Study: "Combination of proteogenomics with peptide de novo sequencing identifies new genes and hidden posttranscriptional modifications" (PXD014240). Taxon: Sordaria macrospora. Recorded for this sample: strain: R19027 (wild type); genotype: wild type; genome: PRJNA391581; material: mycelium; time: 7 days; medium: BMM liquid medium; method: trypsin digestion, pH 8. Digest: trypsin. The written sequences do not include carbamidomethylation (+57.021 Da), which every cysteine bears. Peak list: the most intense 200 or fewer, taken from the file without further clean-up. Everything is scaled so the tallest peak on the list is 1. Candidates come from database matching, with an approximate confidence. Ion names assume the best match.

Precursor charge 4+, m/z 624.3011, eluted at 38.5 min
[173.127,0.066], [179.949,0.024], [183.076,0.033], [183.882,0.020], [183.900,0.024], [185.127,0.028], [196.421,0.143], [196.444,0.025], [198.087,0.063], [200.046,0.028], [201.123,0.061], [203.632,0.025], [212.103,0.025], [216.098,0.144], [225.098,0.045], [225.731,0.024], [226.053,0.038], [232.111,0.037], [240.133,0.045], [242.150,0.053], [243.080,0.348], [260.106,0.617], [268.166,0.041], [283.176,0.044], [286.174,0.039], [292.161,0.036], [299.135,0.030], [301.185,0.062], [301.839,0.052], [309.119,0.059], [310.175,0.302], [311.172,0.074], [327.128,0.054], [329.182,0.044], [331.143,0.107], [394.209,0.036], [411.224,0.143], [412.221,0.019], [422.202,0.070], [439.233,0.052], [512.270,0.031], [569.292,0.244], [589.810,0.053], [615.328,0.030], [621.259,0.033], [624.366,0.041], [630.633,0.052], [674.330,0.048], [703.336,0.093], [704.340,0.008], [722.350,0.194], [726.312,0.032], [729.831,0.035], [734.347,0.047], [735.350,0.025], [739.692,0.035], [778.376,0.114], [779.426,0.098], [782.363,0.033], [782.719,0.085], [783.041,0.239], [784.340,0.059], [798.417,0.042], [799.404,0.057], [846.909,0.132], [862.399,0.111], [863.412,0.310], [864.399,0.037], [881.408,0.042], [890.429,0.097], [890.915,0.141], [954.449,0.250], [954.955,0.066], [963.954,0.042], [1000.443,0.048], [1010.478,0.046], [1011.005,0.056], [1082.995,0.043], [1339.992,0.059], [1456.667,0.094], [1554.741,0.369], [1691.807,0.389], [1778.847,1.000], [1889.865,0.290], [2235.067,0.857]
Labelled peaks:
310.175	y(2) +YK
411.224	y(3) +T
512.270	y(4) +T
569.292	y(5) +G
779.426	y(7) +PL
589.810	y(10)^2 +REN
1554.741	y(13) +FND
1691.807	y(14) +H
1778.847	y(15) +S
2235.067	y(20)
260.106	b(2) +MQ
331.143	b(3) +A
881.408	y(15)-NH3^2
1889.865	y(16)-NH3
243.080	b(2)-NH3
954.449	b(17)-H2O^2
232.111	a(2)
173.127	SL-CO internal
198.087	QS-H2O internal
201.123	SL internal
212.103	NP internal
216.098	QS internal
225.098	SH internal
242.150	LQ internal
268.166	PLG internal
311.172	SLQ-H2O internal
329.182	SLQ internal
954.955	b(17)-H2O^2 iso1
Leading candidate: MQAGSLQSHFNDRENPLGTTYK
P(correct): 99%
Alternatives: nothing close
Mods: none
Chemical formula: C106H164N32O36S
Calculated monoisotopic mass: 2493.1707 Da
Precursor error: +1.9 ppm
Explained intensity: 62%
Protein's organism: Sordaria macrospora